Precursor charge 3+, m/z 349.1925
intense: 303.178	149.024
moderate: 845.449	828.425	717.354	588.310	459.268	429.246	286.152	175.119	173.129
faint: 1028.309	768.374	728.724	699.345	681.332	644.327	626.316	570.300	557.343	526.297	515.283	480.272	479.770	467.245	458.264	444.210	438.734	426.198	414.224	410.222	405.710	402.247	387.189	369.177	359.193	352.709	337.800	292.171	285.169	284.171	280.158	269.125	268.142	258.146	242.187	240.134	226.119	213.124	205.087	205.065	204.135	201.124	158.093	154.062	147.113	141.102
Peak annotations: 175.12 is y1, 303.18 is y2, 402.25 is y3, 459.27 is y4, 588.31 is y5, 717.35 is y6, 845.45 is y7, 479.77 is y8 2+, 201.12 is b2, 458.26 is b4, 644.33 is b6, 158.09 is y1-NH3, 285.17 is y2-H2O, 286.15 is y2-NH3, 570.30 is y5-H2O, 699.35 is y6-H2O, 828.43 is y7-NH3, 414.22 is y7-H2O 2+, 626.32 is b6-H2O, 173.13 is a2, 240.13 is int. KE-H2O, 242.19 is int. LK, 258.15 is int. KE, 369.18 is int. KEE-H2O, 387.19 is int. KEE, 444.21 is int. KEEG
Assignment: SLKEEGVQR
Probability correct: 99%
Mods: none
Molecular formula: C43H76N14O16
Error: -0.7 ppm
Share of listed intensity explained: 63%
Bonds covered: 8 of 8
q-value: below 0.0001
Source protein: Alpha-taxilin (Txlna, Q6PAM1)
Position in protein: 254-262
Protein's organism: Mus musculus
Measured neutral mass: 1044.556 Da
Order not shown by the fragments: none

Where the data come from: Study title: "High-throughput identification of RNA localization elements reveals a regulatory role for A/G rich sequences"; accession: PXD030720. The sample is from Mus musculus. Sample conditions: material: RNA pull-down eluate from differentiated neuronal cell lysate; extract: desthiobiotinylated RNA affinity purification. Digest: trypsin. Acquisition was done on Q Exactive HF. Peaks come from MaxQuant's processed lists, in which most multiply charged fragments are given as 1+.